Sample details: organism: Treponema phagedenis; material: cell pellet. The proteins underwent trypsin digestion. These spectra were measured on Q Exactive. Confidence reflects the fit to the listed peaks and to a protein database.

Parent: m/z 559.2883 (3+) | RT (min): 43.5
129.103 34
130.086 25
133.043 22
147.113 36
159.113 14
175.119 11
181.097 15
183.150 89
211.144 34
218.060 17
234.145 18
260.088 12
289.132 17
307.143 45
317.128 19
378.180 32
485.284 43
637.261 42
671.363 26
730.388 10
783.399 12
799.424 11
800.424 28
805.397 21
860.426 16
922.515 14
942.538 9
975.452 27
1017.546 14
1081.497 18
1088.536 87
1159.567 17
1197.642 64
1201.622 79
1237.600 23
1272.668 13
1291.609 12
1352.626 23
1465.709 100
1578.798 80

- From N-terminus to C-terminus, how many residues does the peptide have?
  Residues: 15.

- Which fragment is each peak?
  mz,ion
129.103,y1-H2O
130.086,y1-NH3
133.043,C(cam) immonium
147.113,y1
183.150,a2
211.144,b2
260.088,SGD internal
289.132,y2-H2O
307.143,y2
378.180,y3
637.261,y6
922.515,b8-H2O
1081.497,y10
1237.600,y11
1352.626,y12
1465.709,y13
1578.798,y14

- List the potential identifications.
  1) PLIDRPFTVSGDAC[+57.0215]K (prob. 0.99)

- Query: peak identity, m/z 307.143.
  What appears at m/z 307.143 is y2, namely the last 2 residues (CK), charge 1+.

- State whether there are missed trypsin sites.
  No site was missed.

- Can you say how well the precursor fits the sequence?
  Expected m/z 559.2873; deviation +1.9 ppm.